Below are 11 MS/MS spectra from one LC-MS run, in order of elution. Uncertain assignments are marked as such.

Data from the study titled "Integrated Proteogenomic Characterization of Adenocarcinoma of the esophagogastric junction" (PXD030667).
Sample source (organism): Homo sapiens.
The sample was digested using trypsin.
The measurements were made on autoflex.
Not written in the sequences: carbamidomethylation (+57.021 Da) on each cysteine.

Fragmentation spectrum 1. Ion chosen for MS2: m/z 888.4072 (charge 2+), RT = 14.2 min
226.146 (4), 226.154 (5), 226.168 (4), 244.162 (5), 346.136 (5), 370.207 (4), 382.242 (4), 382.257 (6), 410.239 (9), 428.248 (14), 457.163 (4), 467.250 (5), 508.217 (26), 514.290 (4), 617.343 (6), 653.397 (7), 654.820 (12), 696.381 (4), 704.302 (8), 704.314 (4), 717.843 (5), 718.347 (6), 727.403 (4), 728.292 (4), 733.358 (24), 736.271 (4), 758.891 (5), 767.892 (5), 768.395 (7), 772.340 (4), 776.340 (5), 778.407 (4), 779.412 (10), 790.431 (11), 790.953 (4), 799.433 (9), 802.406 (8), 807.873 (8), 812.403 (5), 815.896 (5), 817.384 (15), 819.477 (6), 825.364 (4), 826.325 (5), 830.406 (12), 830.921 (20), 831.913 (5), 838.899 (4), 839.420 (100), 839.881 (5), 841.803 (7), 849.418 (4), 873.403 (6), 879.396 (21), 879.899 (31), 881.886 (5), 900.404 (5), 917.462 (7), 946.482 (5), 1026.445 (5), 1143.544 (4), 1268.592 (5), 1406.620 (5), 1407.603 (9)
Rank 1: GSPKPS(+79.97)PQPSPKPS(+79.97)PK
Confidence: 0.35
Alternatives: GSPKPS(+79.97)PQPS(+79.97)PKPSPK (0.30); GSPKPSPQPS(+79.97)PKPS(+79.97)PK (0.25)
Localization is not certain.
Peak labels, assuming the first:
y2 +PK	244.162
y4 +PS(+79.97)	508.217
y6 +PK	733.358
y8 +PS	917.462
y12	1406.620
b4	370.207
b12	1268.592
y2-H2O	226.154
y4-H3PO4	410.239
y8-H3PO4	819.477
y12-H3PO4²⁺	654.820
y14-NH3²⁺	807.873
b10-NH3	1026.445
b14-H3PO4²⁺	717.843
precursor-H3PO4²⁺	839.420
precursor-H2O²⁺	879.396
precursor-NH3²⁺	879.899
b14-H3PO4²⁺+i	718.347

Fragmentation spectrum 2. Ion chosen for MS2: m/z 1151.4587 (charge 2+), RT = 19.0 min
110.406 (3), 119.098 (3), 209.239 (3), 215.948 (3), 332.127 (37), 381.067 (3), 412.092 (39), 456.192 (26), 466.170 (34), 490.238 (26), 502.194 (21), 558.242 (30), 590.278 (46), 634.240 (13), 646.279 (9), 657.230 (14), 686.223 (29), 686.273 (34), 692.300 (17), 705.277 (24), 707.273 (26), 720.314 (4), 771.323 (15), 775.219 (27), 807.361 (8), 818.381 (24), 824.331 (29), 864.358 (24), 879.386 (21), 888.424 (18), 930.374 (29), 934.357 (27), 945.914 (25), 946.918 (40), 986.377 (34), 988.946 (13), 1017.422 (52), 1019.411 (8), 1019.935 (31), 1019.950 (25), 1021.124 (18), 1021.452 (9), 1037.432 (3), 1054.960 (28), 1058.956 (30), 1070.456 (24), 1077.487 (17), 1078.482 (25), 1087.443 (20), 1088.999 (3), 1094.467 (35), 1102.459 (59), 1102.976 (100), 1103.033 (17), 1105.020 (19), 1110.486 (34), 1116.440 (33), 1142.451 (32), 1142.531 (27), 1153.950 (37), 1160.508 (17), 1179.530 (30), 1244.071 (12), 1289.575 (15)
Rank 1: SPM(+15.99)STNSSVHT(+79.97)GSDVEQDAEK
Confidence: 0.70
Alternatives: S(+79.97)PM(+15.99)STNSSVHTGSDVEQDAEK (0.10); SPM(+15.99)STNSSVHTGS(+79.97)DVEQDAEK (0.05); other (0.15)
Localization is not certain.
Peak labels, assuming the first:
y5	590.278
y7 +VE	818.381
y10 +GSD	1077.487
b3 +SPM(+15.99)	332.127
b6 +STN	634.240
y11-H3PO4	1160.508
y20-H3PO4²⁺	1058.956
b5-H2O	502.194
precursor-H3PO4²⁺	1102.459
precursor-H2O²⁺	1142.451

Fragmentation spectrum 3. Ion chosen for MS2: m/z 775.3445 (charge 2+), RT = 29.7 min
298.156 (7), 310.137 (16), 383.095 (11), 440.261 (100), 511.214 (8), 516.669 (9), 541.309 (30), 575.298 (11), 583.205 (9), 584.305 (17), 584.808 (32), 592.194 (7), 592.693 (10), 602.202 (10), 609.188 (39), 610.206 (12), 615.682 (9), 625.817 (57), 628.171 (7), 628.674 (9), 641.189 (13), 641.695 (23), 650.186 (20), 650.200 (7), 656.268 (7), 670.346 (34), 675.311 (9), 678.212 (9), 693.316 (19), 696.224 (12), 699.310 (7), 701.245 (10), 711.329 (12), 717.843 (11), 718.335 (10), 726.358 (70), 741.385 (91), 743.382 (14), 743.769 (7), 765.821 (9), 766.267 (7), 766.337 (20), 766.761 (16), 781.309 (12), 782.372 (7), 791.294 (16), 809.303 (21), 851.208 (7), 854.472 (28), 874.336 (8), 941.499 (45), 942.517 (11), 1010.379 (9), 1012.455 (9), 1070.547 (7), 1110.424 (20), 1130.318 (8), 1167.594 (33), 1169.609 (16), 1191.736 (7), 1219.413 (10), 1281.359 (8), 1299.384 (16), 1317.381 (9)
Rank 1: SNT(+79.97)PESIAETPPAR
Confidence: 0.80
Alternatives: S(+79.97)NTPESIAETPPAR (0.15)
Localization is not certain.
Peak labels, assuming the first:
y4	440.261
y5 +T	541.309
y6 +E	670.346
y7 +A	741.385
y8 +I	854.472
y9 +S	941.499
y10 +E	1070.547
y11 +P	1167.594
y11²⁺	584.305
b3 +SNT(+79.97)	383.095
b5 +PE	609.188
b6 +S	696.224
b7 +I	809.303
b10 +AET	1110.424
y11-H2O²⁺	575.298
y12-H3PO4²⁺	625.817
b5-H3PO4	511.214
b6-H2O	678.212
b7-H3PO4	711.329
b7-H2O	791.294
b8-H3PO4	782.372
b10-H3PO4	1012.455
a7	781.309
precursor-H3PO4²⁺	726.358
precursor-H2O²⁺	766.337

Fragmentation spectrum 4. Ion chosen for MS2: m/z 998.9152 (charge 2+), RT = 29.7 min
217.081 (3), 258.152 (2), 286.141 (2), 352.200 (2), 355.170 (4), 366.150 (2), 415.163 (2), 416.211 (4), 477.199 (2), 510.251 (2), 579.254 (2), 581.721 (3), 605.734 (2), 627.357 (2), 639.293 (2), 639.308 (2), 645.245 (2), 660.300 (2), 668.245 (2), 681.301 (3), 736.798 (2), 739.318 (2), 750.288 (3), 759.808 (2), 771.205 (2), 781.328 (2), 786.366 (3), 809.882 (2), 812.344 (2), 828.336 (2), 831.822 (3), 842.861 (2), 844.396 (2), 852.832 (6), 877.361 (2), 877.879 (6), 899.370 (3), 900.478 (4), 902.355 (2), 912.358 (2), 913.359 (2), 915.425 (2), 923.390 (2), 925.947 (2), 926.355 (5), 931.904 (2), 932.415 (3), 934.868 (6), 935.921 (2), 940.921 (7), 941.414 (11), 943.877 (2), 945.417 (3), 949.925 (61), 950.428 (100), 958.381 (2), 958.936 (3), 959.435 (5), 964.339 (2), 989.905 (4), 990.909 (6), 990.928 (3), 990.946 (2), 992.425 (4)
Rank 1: RES(+79.97)QSEREEFESEFK
Confidence: 0.60
Alternatives: RESQS(+79.97)EREEFESEFK (0.40)
Localization is not certain.
Peak labels, assuming the first:
y4	510.251
y5 +E	639.293
y6 +F	786.366
y7 +E	915.425
b5	668.245
b7²⁺ +ER	477.199
y14-NH3²⁺	912.358
b3-H3PO4	355.170
a2	258.152
precursor-H3PO4²⁺	949.925
precursor-H2O²⁺	989.905
precursor-H3PO4²⁺+i	950.428

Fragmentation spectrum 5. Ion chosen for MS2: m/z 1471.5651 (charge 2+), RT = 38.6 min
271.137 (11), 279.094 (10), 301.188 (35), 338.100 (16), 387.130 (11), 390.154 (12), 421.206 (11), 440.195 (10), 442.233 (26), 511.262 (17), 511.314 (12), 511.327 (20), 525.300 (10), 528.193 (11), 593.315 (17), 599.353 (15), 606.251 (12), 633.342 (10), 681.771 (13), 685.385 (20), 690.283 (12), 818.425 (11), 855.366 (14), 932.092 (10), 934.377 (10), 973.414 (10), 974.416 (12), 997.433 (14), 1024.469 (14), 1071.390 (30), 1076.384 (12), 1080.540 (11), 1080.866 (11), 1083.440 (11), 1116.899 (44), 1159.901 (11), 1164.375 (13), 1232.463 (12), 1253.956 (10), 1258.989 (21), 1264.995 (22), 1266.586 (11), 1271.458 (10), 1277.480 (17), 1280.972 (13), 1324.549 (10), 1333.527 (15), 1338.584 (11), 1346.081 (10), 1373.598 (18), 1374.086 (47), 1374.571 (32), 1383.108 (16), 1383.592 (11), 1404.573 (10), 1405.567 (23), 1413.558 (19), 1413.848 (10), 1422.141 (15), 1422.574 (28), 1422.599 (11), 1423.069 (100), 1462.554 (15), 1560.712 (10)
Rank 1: GRLDS(+79.97)SEMDHS(+79.97)ENEDYTMSSPLPGK
Confidence: 0.55
Alternatives: GRLDSS(+79.97)EMDHS(+79.97)ENEDYTMSSPLPGK (0.20); GRLDS(+79.97)SEMDHSENEDY(+79.97)TMSSPLPGK (0.05); other (0.20)
Localization is not certain.
Peak labels, assuming the first:
y3 +PGK	301.188
y5 +PL	511.327
y7 +SS	685.385
y10 +YTM	1080.540
b4	442.233
b9	1071.390
b5-H3PO4	511.262
b9-H3PO4	973.414
b11-H3PO4	1277.480
b19-NH3²⁺	1164.375
precursor-H3PO4²⁺	1422.574
precursor-H2O²⁺	1462.554

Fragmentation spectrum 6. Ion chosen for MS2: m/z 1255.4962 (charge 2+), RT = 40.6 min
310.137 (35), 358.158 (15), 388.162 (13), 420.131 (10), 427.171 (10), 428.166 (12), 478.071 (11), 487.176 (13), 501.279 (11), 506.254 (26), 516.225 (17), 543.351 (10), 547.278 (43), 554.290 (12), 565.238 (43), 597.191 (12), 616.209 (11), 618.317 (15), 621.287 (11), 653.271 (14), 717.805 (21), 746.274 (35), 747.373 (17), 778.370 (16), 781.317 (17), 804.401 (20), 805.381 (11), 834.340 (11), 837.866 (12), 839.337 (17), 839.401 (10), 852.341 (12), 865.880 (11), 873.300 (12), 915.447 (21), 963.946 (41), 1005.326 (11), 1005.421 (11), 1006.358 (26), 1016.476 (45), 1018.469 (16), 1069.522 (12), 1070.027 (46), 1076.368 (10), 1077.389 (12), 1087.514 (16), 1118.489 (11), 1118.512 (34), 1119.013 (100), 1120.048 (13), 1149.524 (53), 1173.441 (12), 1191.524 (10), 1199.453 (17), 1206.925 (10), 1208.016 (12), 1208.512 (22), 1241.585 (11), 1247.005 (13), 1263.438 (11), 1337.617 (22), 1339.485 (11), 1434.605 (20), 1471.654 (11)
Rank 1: MGAQQDDGSDAPPGS(+79.97)PDWAGDVTR
Confidence: 0.90
Formula: C99H149N30O43PS
Mass error: -3.0 ppm
Bond coverage: 9 of 23
Peak labels:
y5	547.278
y6 +A	618.317
y7 +W	804.401
y9 +PD	1016.476
y13	1434.605
y13²⁺	717.805
b4	388.162
b5 +Q	516.225
b7 +DD	746.274
b12	1173.441
y16-H3PO4²⁺	805.381
b9-NH3	873.300
precursor-NH3²⁺	1247.005
int QQDD	487.176

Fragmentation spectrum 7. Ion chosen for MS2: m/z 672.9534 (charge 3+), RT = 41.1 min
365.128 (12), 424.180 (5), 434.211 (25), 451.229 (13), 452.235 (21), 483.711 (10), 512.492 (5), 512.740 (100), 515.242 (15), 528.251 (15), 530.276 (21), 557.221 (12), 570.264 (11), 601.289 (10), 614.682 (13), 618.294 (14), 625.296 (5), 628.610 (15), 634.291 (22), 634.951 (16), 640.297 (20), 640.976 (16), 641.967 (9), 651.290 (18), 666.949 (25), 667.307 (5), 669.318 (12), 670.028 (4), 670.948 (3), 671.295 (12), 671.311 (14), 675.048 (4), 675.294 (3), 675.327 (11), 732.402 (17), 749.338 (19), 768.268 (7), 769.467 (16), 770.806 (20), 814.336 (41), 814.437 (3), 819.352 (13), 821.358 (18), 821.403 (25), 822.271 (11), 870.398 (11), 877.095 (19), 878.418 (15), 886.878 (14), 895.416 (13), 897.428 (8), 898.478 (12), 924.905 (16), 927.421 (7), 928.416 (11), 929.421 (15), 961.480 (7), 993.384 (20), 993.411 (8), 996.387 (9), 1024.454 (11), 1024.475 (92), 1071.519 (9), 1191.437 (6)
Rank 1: EKDDLS(+79.97)PQPLM(+15.99)TDFER
Confidence: 0.90
Formula: C82H130N21O34PS
Mass error: -8.1 ppm
Bond coverage: 7 of 15
Peak labels:
y3 +FER	451.229
y5 +TD	667.307
y6 +M(+15.99)	814.336
y7 +L	927.421
y8 +P	1024.475
y8²⁺	512.740
y10²⁺ +PQ	625.296
b5	601.289
b8 +S(+79.97)PQ	993.384
b8-H3PO4	895.416
precursor-H3PO4³⁺	640.297
precursor-H2O³⁺	666.949

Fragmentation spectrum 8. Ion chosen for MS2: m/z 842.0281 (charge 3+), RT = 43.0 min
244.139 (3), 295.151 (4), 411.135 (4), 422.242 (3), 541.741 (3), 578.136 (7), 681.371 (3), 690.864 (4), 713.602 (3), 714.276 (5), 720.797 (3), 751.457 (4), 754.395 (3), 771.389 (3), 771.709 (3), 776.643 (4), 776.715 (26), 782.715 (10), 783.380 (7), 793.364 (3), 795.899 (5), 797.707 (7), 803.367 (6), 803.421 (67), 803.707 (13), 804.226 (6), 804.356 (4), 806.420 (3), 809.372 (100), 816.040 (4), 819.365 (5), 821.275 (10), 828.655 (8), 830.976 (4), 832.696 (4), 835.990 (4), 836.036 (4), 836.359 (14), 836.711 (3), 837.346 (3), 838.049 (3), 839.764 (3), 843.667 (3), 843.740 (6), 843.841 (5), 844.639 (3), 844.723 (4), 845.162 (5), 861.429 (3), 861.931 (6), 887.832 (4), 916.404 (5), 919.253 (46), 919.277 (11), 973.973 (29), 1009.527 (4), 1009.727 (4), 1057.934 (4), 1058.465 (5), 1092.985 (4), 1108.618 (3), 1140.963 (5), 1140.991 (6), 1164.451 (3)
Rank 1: RSS(+79.97)S(+79.97)PEDPERDEEVLNHVLR
Confidence: 0.65
Alternatives: RS(+79.97)SS(+79.97)PEDPERDEEVLNHVLR (0.20)
Localization is not certain.
Peak labels, assuming the first:
y6	751.457
y9 +EEV	1108.618
y13²⁺	803.421
y16²⁺ +PED	973.973
y18²⁺ +S(+79.97)S(+79.97)	1140.991
b2 +RS	244.139
b3 +S(+79.97)	411.135
b4 +S(+79.97)	578.136
b6 +PE	804.226
b7 +D	919.253
y11-H2O²⁺	681.371
b7-H3PO4	821.275
precursor-H3PO4³⁺	809.372
precursor-H2O³⁺	836.036
precursor-NH3³⁺	836.359

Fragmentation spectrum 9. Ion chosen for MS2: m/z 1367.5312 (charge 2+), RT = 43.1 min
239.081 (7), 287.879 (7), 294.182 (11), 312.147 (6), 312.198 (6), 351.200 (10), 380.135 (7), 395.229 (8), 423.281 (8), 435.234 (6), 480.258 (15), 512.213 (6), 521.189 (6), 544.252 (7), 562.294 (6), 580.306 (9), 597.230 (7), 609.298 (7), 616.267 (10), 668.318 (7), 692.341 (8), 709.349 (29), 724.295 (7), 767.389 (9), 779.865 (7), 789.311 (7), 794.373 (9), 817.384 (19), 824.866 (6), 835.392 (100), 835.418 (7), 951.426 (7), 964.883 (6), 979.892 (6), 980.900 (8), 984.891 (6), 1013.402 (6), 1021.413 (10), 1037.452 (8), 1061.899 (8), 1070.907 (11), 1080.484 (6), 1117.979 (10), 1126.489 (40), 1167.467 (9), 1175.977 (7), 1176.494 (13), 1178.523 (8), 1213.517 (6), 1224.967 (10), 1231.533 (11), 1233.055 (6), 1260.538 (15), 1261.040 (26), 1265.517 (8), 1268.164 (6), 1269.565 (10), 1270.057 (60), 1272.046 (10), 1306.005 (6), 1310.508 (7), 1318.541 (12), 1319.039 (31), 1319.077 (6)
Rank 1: GQT(+79.97)PLTEGS(+79.97)EDLDGHSDPEESFAR
Confidence: 0.65
Alternatives: GQTPLT(+79.97)EGS(+79.97)EDLDGHSDPEESFAR (0.25)
Localization is not certain.
Peak labels, assuming the first:
y4	480.258
y5 +E	609.298
y7 +PE	835.392
y9 +SD	1037.452
y11 +GH	1231.533
y7-H2O	817.384
y11-H2O	1213.517
y19-NH3²⁺	1070.907
y21-NH3²⁺	1175.977
b6-H3PO4	580.306
b7-H3PO4	709.349
b7-H2O	789.311
precursor-H3PO4²⁺	1318.541
precursor-H3PO4²⁺+i	1319.039

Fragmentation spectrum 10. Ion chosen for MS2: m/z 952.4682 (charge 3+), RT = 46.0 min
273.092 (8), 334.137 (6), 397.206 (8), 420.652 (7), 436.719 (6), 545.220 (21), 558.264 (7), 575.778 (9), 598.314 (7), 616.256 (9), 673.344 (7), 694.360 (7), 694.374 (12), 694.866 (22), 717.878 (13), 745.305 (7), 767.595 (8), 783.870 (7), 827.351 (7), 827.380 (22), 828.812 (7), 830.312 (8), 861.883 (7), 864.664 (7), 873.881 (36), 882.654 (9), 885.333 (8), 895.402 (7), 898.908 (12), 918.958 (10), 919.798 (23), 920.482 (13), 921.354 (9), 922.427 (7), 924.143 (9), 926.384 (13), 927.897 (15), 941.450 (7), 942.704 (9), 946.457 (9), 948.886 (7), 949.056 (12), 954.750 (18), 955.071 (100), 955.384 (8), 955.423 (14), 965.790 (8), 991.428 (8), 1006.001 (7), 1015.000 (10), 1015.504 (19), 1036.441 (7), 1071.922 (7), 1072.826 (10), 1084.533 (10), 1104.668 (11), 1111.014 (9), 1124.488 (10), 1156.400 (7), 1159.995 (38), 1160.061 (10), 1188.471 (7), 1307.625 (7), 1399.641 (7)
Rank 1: S(+79.97)HSGPSSLPEAPLKPPGPLVPPDQQDK
Confidence: 0.45
Alternatives: T(+79.97)TPPTQKPPSPPMSGKGTLGRHSPYR (0.15); SHSGPSS(+79.97)LPEAPLKPPGPLVPPDQQDK (0.05); other (0.35)
Peak labels, assuming the first:
y7	827.380
y13²⁺	694.360
b20²⁺	1015.000
y5-NH3	616.256
b20-H2O²⁺	1006.001
precursor-H3PO4³⁺	919.798
precursor-H2O³⁺	946.457
b20²⁺+i	1015.504

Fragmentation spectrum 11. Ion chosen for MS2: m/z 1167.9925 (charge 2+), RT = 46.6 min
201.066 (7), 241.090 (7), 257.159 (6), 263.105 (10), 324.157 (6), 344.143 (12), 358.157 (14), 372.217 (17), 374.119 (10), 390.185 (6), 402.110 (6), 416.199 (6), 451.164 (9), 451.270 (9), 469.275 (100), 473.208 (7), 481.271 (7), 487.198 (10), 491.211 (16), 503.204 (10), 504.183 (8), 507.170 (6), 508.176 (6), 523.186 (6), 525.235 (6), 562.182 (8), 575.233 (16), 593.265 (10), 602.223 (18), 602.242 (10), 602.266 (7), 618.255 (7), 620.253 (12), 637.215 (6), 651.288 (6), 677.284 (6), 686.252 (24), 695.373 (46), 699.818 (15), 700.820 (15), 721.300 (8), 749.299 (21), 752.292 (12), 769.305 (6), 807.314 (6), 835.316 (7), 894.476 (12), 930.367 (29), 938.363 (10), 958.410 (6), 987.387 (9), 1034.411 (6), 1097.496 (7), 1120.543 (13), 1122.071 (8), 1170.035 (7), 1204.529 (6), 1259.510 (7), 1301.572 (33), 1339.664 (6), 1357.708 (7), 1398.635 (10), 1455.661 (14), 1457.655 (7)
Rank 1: FDLDEEMGPPGSS(+79.97)PTPEPPQK
Confidence: 0.60
Alternatives: FDLDEEMGPPGSSPT(+79.97)PEPPQK (0.25); FDLDEEMGPPGS(+79.97)SPTPEPPQK (0.15)
Localization is not certain.
Peak labels, assuming the first:
y3 +PQK	372.217
y4 +P	469.275
y6 +PE	695.373
y11	1204.529
y12 +P	1301.572
y12²⁺	651.288
y13 +P	1398.635
y13²⁺	699.818
y14 +G	1455.661
b2 +FD	263.105
b4 +LD	491.211
b5 +E	620.253
b6 +E	749.299
b9 +MGP	1034.411
y2-H2O	257.159
b4-H2O	473.208
b5-H2O	602.242
a6	721.300
int PEP	324.157
int DLD	344.143
int DEE	374.119